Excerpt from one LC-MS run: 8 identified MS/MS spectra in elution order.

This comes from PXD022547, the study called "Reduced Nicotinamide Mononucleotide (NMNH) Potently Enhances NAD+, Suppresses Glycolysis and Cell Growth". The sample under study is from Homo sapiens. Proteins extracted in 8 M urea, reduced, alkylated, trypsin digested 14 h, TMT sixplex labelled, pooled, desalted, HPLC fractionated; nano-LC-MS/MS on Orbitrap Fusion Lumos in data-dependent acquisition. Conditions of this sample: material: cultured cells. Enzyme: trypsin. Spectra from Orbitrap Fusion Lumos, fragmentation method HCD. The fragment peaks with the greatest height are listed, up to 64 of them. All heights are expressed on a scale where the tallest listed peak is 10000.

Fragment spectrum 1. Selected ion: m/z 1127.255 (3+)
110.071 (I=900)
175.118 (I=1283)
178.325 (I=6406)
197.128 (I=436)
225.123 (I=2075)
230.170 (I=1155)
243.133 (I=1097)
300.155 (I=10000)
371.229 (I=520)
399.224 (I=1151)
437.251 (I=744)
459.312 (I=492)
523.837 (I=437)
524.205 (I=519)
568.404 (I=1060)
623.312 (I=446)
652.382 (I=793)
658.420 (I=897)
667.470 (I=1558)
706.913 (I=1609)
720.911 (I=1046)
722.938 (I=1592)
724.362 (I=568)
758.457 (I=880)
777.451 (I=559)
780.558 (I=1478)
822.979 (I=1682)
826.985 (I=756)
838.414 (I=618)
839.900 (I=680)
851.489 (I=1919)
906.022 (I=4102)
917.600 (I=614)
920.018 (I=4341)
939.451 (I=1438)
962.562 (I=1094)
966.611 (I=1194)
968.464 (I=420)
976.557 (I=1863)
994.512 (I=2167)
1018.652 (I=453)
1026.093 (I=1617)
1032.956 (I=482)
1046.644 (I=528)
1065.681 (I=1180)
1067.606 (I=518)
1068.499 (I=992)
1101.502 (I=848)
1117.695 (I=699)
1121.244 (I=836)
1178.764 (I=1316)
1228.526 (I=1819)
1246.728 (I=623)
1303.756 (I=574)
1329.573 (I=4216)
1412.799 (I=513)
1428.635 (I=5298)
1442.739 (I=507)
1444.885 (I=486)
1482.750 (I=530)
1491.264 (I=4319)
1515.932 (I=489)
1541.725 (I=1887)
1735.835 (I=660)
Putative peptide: (+42.01)-SIGVPIK(+229.16)VLHEAEGHIVTC(+57.02)ETNTGEVYR (99%)
Fragment assignments: 110.071 (immonium H), 175.118 (y1+), 197.128 (int VP), 225.123 (b2-H2O+), 230.170 (intact tag), 243.133 (b2+), 300.155 (b3+), 371.229 (a4+), 399.224 (b4+), 437.251 (y3+), 568.404 (int PIK(+229.16)), 623.312 (y5+), 658.420 (b10++), 667.470 (int VPIK(+229.16)), 722.938 (b11++), 724.362 (y6+), 758.457 (b12++), 780.558 (int PIK(+229.16)VL), 822.979 (b13++), 838.414 (y7+), 839.900 (y14++), 851.489 (b14++), 920.018 (b15++), 939.451 (y8+), 966.611 (b7+), 968.464 (y17++), 976.557 (b16++), 1026.093 (b17++), 1032.956 (y18++), 1065.681 (b8+), 1067.606 (b18-H2O++), 1068.499 (y9+), 1101.502 (y19++), 1121.244 (prec-H2O+++), 1178.764 (b9+), 1228.526 (y10+), 1329.573 (y11+), 1428.635 (y12+), 1442.739 (y23++), 1444.885 (b11+), 1482.750 (y24-NH3++), 1491.264 (y24++), 1515.932 (b12+), 1541.725 (y13+), 1735.835 (y15+)

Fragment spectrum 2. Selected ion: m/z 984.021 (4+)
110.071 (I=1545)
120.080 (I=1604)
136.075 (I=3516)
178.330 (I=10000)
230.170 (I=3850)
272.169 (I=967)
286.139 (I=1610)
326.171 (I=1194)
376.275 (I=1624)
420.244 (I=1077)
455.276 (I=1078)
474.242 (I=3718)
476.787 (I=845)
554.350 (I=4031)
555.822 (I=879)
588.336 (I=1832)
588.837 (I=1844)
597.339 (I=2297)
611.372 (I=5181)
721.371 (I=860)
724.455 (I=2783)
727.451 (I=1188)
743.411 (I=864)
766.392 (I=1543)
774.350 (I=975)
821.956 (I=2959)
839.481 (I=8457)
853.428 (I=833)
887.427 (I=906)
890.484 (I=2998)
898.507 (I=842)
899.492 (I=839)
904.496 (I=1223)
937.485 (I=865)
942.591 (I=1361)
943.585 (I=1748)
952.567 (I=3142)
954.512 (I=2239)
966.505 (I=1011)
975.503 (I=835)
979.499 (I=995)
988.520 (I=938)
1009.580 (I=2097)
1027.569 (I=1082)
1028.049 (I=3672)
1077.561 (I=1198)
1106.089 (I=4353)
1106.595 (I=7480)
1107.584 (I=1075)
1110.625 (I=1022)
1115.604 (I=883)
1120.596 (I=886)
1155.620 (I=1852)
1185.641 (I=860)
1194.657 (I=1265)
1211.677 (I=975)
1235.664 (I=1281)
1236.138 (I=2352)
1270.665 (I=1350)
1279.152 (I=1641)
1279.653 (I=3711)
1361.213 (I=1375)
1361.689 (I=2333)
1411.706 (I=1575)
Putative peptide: (+229.16)-AAAIGIDLGTTYSC(+57.02)VGVFQHGK(+229.16)VEIIANDQGNR (90%)
Fragment assignments: 110.071 (immonium H), 120.080 (immonium F), 136.075 (immonium Y), 230.170 (intact tag), 286.139 (int GID), 474.242 (y4+), 774.350 (y7+), 821.956 (y13++), 887.427 (y8+), 890.484 (y14++), 954.512 (y15++), 1028.049 (y16++), 1106.089 (y18++), 1106.595 (y18++ isotope), 1107.584 (y28+++), 1115.604 (b28+++), 1155.620 (y19++), 1235.664 (y20++), 1270.665 (y21-NH3++), 1279.152 (y21++), 1279.653 (y21++ isotope)

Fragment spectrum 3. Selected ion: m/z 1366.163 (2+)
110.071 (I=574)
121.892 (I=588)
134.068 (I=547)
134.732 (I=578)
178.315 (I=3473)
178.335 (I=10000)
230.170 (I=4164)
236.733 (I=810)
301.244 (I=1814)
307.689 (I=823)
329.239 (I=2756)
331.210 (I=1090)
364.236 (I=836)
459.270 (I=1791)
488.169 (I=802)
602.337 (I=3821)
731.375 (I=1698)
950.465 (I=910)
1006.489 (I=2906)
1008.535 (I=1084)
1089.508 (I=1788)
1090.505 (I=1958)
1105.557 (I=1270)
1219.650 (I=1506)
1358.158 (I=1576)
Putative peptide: (+229.16)-VTGDEWGDNYFLVGPYTEQGVR (90%)
Fragment assignments: 230.170 (intact tag), 301.244 (a1+), 329.239 (b1+), 331.210 (y3+), 459.270 (y4+), 602.337 (b4+), 731.375 (b5+), 1006.489 (y9+), 1089.508 (b8+), 1090.505 (b8+ isotope), 1105.557 (y10+)

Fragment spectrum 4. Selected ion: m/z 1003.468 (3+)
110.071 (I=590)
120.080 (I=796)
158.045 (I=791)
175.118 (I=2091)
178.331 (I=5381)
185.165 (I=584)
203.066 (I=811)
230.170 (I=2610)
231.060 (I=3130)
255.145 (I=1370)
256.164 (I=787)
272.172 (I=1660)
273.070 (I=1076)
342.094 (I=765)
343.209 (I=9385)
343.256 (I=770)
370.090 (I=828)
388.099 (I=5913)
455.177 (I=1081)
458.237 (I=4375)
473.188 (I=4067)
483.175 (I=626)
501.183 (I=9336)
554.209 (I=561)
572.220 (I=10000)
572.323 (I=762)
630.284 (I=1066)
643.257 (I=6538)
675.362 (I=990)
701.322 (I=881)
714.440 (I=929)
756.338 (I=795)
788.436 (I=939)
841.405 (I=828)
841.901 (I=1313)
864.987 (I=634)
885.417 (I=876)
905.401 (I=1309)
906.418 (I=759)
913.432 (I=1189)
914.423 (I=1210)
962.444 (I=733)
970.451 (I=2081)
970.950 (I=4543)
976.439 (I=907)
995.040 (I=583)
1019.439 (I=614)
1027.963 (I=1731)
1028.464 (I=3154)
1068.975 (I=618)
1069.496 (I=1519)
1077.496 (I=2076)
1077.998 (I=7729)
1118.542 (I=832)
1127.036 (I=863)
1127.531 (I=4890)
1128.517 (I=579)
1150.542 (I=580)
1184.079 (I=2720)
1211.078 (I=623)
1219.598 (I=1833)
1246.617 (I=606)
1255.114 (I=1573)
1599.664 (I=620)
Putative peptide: (+42.01)-DDDIAALVVDNGSGMC(+57.02)K(+229.16)AGFAGDDAPR (99%)
Fragment assignments: 120.080 (immonium F), 158.045 (b1+), 175.118 (y1+), 203.066 (int DD-CO), 230.170 (intact tag), 231.060 (int DD), 255.145 (y2-NH3+), 256.164 (int IAA), 272.172 (y2+), 273.070 (b2+), 343.209 (y3+), 370.090 (b3-H2O+), 388.099 (b3+), 458.237 (y4+), 473.188 (a4+), 483.175 (b4-H2O+), 501.183 (b4+), 554.209 (b5-H2O+), 572.220 (b5+), 630.284 (y6+), 643.257 (b6+), 701.322 (y7+), 756.338 (b7+), 841.405 (y14++), 841.901 (y14++ isotope), 905.401 (y9+), 913.432 (y16++), 970.451 (y17++), 970.950 (y17++ isotope), 976.439 (y10+), 1019.439 (y18-NH3++), 1027.963 (y18++), 1028.464 (y18++ isotope), 1068.975 (y19-NH3++), 1069.496 (b10+), 1077.496 (y19++), 1127.036 (y20++)

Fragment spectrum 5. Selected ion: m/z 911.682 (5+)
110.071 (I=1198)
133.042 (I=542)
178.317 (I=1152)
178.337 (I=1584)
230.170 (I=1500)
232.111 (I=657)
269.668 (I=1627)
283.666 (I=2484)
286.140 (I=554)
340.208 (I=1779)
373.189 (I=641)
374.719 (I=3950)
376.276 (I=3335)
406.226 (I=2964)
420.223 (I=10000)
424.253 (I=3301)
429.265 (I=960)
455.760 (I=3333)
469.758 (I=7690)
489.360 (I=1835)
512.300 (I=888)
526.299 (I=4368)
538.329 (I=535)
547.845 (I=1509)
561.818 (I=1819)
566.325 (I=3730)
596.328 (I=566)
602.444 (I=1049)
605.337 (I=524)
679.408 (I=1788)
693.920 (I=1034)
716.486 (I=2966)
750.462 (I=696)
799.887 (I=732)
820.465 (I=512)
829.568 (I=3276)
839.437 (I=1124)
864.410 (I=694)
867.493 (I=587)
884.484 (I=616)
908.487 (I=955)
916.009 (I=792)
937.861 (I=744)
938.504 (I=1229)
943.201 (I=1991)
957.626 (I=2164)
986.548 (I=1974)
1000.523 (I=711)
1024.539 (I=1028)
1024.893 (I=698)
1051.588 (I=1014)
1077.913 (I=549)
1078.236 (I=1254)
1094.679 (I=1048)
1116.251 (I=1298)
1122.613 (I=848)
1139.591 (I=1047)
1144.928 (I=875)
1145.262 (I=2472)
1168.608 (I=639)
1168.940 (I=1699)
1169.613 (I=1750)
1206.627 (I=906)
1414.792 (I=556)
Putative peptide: (+229.16)-QAHLC(+57.02)VLASNC(+57.02)DEPMYVK(+229.16)LVEALC(+57.02)AEHQINLIK(+229.16) (99%)
Fragment assignments: 110.071 (immonium H), 133.042 (immonium C(cam)), 230.170 (intact tag), 283.666 (b3++), 340.208 (b4++), 373.189 (int LC(+57.02)V), 376.276 (y1+), 420.223 (b5++), 429.265 (b2+), 469.758 (b6++), 489.360 (y2+), 526.299 (b7++), 538.329 (a3+), 547.845 (y7++), 561.818 (b8++), 566.325 (b3+), 596.328 (b9-H2O++), 602.444 (y3+), 605.337 (b9++), 679.408 (b4+), 716.486 (y4+), 799.887 (b12++), 829.568 (y5+), 839.437 (b5+), 864.410 (b13++), 884.484 (y13++), 938.504 (b6+), 943.201 (y20+++), 957.626 (y6+), 1051.588 (b7+), 1077.913 (y23+++), 1094.679 (y7+), 1144.928 (y25+++), 1145.262 (y25+++ isotope), 1168.608 (y26+++), 1168.940 (y26+++ isotope)

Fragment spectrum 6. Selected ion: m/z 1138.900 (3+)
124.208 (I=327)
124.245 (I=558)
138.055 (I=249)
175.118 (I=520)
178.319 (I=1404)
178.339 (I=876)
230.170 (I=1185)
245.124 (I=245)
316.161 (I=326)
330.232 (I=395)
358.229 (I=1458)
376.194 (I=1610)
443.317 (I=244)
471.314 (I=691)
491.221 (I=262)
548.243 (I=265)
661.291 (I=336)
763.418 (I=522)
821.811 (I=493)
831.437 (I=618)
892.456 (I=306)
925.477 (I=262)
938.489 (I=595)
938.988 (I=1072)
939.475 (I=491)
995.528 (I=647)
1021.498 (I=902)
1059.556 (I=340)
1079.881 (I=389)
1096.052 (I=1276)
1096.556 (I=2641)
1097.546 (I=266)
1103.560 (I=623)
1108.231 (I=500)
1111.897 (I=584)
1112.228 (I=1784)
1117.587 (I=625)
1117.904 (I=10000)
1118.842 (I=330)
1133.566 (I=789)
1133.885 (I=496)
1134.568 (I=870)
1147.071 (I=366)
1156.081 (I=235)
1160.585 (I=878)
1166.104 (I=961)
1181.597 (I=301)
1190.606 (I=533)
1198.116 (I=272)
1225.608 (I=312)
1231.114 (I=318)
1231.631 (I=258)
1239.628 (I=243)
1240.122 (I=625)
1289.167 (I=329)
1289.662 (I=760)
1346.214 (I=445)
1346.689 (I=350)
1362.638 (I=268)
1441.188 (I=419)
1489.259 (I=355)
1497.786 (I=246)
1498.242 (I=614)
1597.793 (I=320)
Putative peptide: (+229.16)-QLYEEEIRELQSQISDTSVVLSM(+15.99)DNSR (99%)
Fragment assignments: 175.118 (y1+), 230.170 (intact tag), 245.124 (y2-NH3+), 330.232 (a1+), 358.229 (b1+), 376.194 (y3+), 443.317 (a2+), 471.314 (b2+), 491.221 (y4+), 661.291 (y6-CH4SO+), 763.418 (b4+), 892.456 (b5+), 938.489 (b13++), 938.988 (b13++ isotope), 1021.498 (b6+), 1096.052 (b16++), 1096.556 (b16++ isotope), 1160.585 (y11-CH4SO+), 1181.597 (b18-NH3++), 1231.114 (b19-NH3++), 1239.628 (b19++), 1240.122 (b19++ isotope), 1289.167 (b20++), 1289.662 (b20++ isotope)

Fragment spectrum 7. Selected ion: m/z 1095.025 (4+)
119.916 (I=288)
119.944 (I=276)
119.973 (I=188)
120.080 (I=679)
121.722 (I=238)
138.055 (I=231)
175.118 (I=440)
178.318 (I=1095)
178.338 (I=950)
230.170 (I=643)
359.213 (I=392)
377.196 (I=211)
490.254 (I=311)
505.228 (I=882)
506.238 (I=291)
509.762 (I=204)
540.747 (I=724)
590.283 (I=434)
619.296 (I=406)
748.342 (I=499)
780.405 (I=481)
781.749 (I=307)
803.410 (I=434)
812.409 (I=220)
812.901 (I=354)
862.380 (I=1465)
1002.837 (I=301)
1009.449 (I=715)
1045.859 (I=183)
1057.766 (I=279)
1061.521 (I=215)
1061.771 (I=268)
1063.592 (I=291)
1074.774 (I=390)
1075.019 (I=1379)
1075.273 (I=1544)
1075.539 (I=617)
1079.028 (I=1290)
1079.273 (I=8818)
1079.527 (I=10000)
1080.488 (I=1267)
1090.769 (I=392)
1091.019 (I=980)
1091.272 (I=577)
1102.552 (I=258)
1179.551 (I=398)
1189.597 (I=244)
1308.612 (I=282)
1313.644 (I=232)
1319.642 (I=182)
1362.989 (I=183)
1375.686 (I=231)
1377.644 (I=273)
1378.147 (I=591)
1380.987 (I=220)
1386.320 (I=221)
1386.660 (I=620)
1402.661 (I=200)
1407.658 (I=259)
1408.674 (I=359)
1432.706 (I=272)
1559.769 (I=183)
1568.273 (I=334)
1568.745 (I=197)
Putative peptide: (+229.16)-EMEENFAVEAANYQDTIGRLQDEIQNM(+15.99)K(+229.16)EEMAR (90%)
Fragment assignments: 120.080 (immonium F), 175.118 (y1+), 230.170 (intact tag), 359.213 (b1+), 377.196 (y3+), 490.254 (b2+), 506.238 (y4+), 619.296 (b3+), 748.342 (b4+), 780.405 (y11-CH4SO++), 803.410 (y11-H2O++), 812.409 (y11++), 862.380 (b5+), 1009.449 (b6+), 1079.028 (prec-CH4SO++++), 1080.488 (b7+), 1090.769 (prec-NH3++++), 1091.019 (prec-NH3++++ isotope), 1091.272 (prec-NH3++++ 2nd isotope), 1179.551 (b8+), 1308.612 (b9+), 1377.644 (b22++), 1378.147 (b22++ isotope)

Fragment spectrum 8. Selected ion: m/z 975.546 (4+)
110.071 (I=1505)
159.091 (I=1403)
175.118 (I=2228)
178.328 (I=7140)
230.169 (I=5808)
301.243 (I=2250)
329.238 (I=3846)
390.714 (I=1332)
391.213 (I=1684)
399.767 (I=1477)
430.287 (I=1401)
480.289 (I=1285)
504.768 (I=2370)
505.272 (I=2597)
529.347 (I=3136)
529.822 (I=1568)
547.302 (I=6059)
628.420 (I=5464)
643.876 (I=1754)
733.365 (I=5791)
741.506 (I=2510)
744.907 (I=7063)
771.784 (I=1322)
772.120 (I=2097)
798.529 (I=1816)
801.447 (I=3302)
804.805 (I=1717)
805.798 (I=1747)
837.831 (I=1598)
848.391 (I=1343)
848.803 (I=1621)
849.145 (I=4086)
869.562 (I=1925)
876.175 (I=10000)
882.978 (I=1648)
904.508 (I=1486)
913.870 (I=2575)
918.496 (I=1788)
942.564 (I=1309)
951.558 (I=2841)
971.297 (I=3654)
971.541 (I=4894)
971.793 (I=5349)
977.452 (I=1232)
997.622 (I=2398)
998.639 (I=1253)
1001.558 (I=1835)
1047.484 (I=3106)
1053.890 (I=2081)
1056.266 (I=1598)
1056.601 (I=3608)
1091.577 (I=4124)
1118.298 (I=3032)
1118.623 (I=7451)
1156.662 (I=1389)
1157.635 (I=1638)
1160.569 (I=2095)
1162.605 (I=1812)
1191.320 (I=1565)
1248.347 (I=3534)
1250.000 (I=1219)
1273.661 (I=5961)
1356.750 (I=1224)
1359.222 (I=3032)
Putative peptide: (+229.16)-VTVVLGAQWGDEGK(+229.16)GK(+229.16)VVDLLAQDADIVC(+57.02)R (99%)
Fragment assignments: 159.091 (immonium W), 175.118 (y1+), 230.169 (intact tag), 301.243 (a1+), 329.238 (b1+), 430.287 (b2+), 529.347 (b3+), 547.302 (y4+), 628.420 (b4+), 733.365 (y6+), 741.506 (b5+), 771.784 (b16+++), 772.120 (b16+++ isotope), 798.529 (b6+), 804.805 (b17+++), 805.798 (y18+++), 837.831 (b18+++), 848.391 (y7+), 848.803 (y19+++), 849.145 (y19+++ isotope), 869.562 (b7+), 876.175 (b19+++), 913.870 (b20+++), 951.558 (b21+++), 971.297 (prec-NH3++++), 971.541 (prec-NH3++++ isotope), 971.793 (prec-NH3++++ 2nd isotope), 997.622 (b8+), 1047.484 (y9+), 1056.266 (b24+++), 1056.601 (b24+++ isotope), 1118.298 (b26+++), 1118.623 (b26+++ isotope), 1160.569 (y10+), 1273.661 (y11+)